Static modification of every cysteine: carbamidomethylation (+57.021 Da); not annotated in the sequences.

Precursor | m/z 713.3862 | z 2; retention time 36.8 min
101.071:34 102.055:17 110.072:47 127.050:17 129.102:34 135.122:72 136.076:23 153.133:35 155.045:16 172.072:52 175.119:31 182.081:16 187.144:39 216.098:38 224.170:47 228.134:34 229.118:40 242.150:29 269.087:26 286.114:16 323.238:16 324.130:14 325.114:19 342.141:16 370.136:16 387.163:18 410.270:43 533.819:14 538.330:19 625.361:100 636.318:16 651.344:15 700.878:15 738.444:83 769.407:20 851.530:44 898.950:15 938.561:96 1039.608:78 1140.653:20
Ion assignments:
101.071 → Q immonium
135.122 → y1-H2O
153.133 → y1
155.045 → b2-NH3
172.072 → b2
216.098 → internal NT
224.170 → y2
269.087 → b3-NH3
286.114 → b3
323.238 → y3
370.136 → b4-NH3
387.163 → b4
410.270 → y4
538.330 → y5
625.361 → y6
738.444 → y7
851.530 → y8
938.561 → y9
1039.608 → y10
1140.653 → y11
Proposed peptide: GNNTTSLLSQSVAK(+6)
Reliability: 99%
Modifications: a heavy SILAC label on K14
Calculated monoisotopic mass: 1424.7567 Da
Bonds covered: 12 of 13
Protein match: Cytochrome b-c1 complex subunit 2, mitochondrial (Uqcrc2, Q9DB77)
Taxon: Mus musculus
Observed mass: 1424.758 Da
Stretches of unproven order: G1-N2

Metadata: The sample analysed here came from Mus musculus. The sample: treatment: pulsed SILAC heavy lysine diet. Digestion: trypsin. Fragmentation = HCD.